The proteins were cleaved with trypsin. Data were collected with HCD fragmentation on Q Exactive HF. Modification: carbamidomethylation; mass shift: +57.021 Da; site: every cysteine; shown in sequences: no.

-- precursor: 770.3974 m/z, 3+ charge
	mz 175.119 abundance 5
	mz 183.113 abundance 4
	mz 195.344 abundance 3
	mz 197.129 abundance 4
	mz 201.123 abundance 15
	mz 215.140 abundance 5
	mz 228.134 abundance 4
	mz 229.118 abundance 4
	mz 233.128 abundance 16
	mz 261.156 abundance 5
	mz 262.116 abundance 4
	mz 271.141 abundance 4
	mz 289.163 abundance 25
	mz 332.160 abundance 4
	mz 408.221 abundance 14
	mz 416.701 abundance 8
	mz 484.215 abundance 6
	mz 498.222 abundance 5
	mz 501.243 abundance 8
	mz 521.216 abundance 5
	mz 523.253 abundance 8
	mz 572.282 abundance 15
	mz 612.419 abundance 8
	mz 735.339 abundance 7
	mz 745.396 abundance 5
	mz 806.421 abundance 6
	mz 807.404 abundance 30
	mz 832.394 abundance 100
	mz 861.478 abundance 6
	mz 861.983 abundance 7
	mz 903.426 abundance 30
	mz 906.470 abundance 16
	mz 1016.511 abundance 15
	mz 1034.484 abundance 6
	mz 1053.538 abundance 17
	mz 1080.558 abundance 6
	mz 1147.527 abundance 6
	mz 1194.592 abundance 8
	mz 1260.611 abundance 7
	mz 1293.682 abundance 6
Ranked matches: {"LGLINYWGYNVLAPYAPDNR": "99%"}
Calculated mass: 2308.1641 Da
Error: +2.7 ppm
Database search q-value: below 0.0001
Measured neutral mass: 2308.170 Da
Fragment annotation: 175.12 y1; 228.13 internal IN; 289.16 y2; 332.16 internal APY; 416.70 y7++; 484.22 y4-NH3; 501.24 y4; 521.22 internal NYWG; 572.28 y5; 735.34 y6; 832.39 y7; 903.43 y8; 1016.51 y9; 1080.56 b9; 1194.59 b10; 1293.68 b11